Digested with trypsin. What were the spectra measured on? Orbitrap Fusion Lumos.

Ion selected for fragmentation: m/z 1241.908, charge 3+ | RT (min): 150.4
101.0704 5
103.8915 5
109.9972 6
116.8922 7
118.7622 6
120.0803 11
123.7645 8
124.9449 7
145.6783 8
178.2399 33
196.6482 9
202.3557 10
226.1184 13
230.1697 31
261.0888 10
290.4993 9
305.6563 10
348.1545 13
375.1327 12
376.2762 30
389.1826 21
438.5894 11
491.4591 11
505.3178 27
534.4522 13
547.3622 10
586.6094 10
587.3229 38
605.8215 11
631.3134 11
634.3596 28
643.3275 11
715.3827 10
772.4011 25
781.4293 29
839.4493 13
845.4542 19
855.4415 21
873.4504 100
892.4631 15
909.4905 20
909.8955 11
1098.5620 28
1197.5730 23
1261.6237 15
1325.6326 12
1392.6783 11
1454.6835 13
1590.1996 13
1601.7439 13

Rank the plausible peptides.
(tmt)-ELDQGTPQYMENMEQVFEQC(cam)QQFEEK(tmt)
P(correct): 99%

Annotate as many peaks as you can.
y1 (376.2762), y2 (505.3178), y3 (634.3596), y4 (781.4293), y5 (909.4905), y7 (1197.5730), y8 (1325.6326), y9 (1454.6835), y10 (1601.7439), b3 (587.3229), b4 (715.3827), b5 (772.4011), b6 (873.4504), b8 (1098.5620), b9 (1261.6237), y5-NH3 (892.4631), b6-H2O (855.4415), a6 (845.4542), int PQ (226.1184), int ME (261.0888), int MEN (375.1327), int PQY (389.1826), Imm-Q (101.0704), Imm-F (120.0803), intact tag (230.1697)

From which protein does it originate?
Protein kinase C and casein kinase substrate in neurons 2 (PACSIN2, A0ABI7Y6R8), residues 269 to 294.